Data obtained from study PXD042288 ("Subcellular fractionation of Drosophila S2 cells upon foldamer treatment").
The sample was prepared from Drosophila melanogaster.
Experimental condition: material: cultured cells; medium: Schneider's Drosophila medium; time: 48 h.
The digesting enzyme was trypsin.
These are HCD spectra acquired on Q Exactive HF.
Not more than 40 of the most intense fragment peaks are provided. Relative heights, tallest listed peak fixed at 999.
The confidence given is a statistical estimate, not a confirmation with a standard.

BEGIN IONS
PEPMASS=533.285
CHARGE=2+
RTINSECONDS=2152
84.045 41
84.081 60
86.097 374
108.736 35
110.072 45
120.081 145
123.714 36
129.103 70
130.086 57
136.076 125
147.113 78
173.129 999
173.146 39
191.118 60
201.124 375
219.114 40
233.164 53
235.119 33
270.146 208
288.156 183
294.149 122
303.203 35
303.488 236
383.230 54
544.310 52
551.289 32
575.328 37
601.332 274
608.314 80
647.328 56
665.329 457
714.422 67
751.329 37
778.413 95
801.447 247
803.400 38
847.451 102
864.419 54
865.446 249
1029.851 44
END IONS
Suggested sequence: SLSLGGGSIM[Oxidation]K (confidence 99%)
Modified residues: oxidation on M10
Theoretical neutral mass: 1064.5536 Da
Protein match: Replication protein A 70 kDa DNA-binding subunit (RPA1, Q24492)
Location: 375-385
Taxon: Drosophila melanogaster
Observed mass: 1064.555 Da
Order not shown by the fragments: S1-L2, G7-I9
What each peak is: imm K-NH3 at 84.081, imm L/I at 86.097, y1-H2O at 129.103, y1-NH3 at 130.086, y1 at 147.113, a2 at 173.129, b2 at 201.124, b3-H2O at 270.146, b3 at 288.156, y2 at 294.149, b4-H2O at 383.230, y6-CH4SO at 544.310, y5 at 551.289, y7-CH4SO at 601.332, y6 at 608.314, y7 at 665.329, y8 at 778.413, y9-CH4SO at 801.447, y9 at 865.446